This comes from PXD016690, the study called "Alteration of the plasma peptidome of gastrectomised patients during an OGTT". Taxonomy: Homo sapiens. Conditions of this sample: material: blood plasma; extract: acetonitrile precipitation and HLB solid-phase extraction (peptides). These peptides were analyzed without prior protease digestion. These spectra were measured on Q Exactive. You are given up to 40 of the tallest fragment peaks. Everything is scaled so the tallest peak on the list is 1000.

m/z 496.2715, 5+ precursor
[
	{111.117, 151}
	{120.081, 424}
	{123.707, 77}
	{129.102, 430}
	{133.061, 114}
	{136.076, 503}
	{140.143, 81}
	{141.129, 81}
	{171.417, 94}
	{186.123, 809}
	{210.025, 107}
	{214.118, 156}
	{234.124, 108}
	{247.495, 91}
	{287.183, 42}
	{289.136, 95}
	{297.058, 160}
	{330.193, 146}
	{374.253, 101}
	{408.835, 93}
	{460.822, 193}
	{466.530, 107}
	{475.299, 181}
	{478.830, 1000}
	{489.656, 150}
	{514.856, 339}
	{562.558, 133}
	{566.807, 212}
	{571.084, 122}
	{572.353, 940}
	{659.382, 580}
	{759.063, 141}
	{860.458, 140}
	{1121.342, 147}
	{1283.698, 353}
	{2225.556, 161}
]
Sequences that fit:
1. NVNFQKAINEKLGQYASPTAKR | uncertain, 60%
Peak identities: y3 (374.253); y4 (475.299); y5 (572.353); y6 (659.382); y6^2+ (330.193); b2 (214.118); a2 (186.123); immonium F (120.081); immonium Y (136.076)